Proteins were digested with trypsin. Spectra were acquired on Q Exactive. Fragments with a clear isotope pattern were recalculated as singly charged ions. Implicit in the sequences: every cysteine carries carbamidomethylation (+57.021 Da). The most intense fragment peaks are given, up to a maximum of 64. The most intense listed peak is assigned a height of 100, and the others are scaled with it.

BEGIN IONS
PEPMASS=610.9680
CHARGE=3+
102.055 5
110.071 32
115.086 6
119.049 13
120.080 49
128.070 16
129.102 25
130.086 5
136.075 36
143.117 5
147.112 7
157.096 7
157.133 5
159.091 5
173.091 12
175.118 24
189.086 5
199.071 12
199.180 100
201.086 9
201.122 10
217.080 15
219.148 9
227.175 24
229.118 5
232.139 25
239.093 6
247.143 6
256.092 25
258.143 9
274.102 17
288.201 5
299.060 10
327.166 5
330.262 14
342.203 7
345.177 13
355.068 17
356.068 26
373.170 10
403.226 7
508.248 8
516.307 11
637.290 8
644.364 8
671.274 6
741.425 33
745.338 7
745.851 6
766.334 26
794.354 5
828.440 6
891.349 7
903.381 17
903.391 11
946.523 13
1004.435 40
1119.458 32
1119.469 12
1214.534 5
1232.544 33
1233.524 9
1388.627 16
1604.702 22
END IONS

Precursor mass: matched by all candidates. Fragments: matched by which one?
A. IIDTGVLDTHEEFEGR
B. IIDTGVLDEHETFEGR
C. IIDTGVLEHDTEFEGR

A, peptide IIDTGVLDTHEEFEGR.

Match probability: 0.99
Peak assignments:
- y1 +R, 175.118
- y2 +G, 232.139
- y4 +FE, 508.248
- y5 +E, 637.290
- y6 +E, 766.334
- y7 +H, 903.391
- y8 +T, 1004.435
- y9 +D, 1119.469
- y10 +L, 1232.544
- y12 +GV, 1388.627
- y13++ +T, 745.338
- y14 +D, 1604.702
- b2 +II, 227.175
- b3 +D, 342.203
- y10-H2O, 1214.534
- y14-NH3++, 794.354
- a2, 199.180
- internal-GV-CO, 129.102
- internal-GV, 157.096
- internal-DT-CO, 189.086
- internal-DT-H2O, 199.071
- internal-ID-CO, 201.122
- internal-DT, 217.080
- internal-ID, 229.118
- internal-DTG-H2O, 256.092
- internal-TGV, 258.143
- internal-DTG, 274.102
- internal-DTGV, 373.170
- Imm-E, 102.055
- Imm-H, 110.071
- Imm-F, 120.080